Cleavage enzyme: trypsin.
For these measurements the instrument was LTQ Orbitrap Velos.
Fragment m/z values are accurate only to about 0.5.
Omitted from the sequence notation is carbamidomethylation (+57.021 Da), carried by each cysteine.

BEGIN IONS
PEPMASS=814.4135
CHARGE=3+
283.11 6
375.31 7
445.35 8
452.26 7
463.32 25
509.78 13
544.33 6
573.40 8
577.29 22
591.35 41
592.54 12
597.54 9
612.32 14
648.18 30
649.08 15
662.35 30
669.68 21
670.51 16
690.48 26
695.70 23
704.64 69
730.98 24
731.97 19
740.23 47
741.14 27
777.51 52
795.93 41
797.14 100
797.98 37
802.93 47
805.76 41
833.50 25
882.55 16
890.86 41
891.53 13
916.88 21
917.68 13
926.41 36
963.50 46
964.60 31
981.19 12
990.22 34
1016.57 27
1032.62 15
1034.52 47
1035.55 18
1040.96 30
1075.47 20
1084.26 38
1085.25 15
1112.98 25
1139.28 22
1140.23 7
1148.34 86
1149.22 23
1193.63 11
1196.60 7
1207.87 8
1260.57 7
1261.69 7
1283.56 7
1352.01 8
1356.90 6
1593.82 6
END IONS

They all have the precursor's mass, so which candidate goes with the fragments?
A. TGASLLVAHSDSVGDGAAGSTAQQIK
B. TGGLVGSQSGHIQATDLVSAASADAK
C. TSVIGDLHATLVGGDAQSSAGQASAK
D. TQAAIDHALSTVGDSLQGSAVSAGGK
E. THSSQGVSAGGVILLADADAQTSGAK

Candidate E, THSSQGVSAGGVILLADADAQTSGAK. Matching b and y ions: 10 for A, 4 for B, 4 for C, 3 for D and 19 for E.

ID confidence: 0.99
Peaks accounted for:
mz,ion
463.32,y5
591.35,y6
662.35,y7
777.51,y8
963.50,y10
1034.52,y11
1260.57,y13
648.18,b14 2+
704.64,b15 2+
740.23,b16 2+
1593.82,b17
890.86,b19 2+
926.41,b20 2+
990.22,b21 2+
1040.96,b22 2+
1084.26,b23 2+
1112.98,b24 2+
1148.34,b25 2+
445.35,y5-H2O
573.40,y6-H2O
1016.57,y11-H2O
695.70,b15-H2O 2+
730.98,b16-H2O 2+
981.19,b21-H2O 2+
1139.28,b25-H2O 2+
592.54,y6 isotope
964.60,y10 isotope
1035.55,y11 isotope